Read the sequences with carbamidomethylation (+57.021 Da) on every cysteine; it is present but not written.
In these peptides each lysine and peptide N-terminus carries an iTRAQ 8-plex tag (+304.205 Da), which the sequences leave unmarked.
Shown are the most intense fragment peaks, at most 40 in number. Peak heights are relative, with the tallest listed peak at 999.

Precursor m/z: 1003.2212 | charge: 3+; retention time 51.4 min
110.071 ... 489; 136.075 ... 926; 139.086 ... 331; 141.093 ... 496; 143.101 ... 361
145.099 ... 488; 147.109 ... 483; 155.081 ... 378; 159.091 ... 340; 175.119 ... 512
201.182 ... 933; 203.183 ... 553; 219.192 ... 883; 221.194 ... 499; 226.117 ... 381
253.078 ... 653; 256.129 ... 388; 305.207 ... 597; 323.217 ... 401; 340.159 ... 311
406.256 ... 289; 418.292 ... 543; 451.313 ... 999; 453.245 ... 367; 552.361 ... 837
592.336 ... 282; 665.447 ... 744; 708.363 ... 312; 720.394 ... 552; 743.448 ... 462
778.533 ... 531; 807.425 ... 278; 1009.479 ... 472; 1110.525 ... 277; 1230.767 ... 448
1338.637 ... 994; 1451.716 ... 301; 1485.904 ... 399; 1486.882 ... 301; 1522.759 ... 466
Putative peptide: TWQSSDTLDLAPGTPQNLLITK (0.99)
Modifications: only the fixed ones | Elemental formula: C120[13C]14H219N33[15N]2O42 | Calculated monoisotopic mass: 3006.6487 Da | Intensity explained: 52% | Backbone bonds with an ion: 14 of 21 | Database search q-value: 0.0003 | From protein: Fibronectin type-III domain-containing protein (C7M84_005575, A0A3R7SUM1) | Taxon: Penaeus vannamei | Observed mass: 3006.642 Da
Peak labels:
155.081,internal-PG
159.091,Imm-W
226.117,internal-PQ
256.129,internal-PGT
340.159,internal-PQN
406.256,b1
451.313,y1
453.245,internal-PQNL
552.361,y2
592.336,b2
665.447,y3
720.394,b3
743.448,y11^2
778.533,y4
807.425,b4
1009.479,b6
1110.525,b7
1230.767,y8
1338.637,b9
1451.716,b10
1485.904,y11
1522.759,b11

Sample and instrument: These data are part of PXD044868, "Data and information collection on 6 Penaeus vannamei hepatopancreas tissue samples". Sampled organism(s): Penaeus vannamei. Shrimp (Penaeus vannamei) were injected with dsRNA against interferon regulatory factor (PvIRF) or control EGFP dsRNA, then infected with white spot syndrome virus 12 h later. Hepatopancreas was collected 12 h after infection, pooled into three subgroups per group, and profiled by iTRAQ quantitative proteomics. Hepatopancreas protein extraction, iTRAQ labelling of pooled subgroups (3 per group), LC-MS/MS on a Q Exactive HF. Recorded for this sample: material: hepatopancreas; treatment: white spot syndrome virus infection; time: 12 h post infection. The protease used was trypsin. Note that the instrument was Q Exactive HF.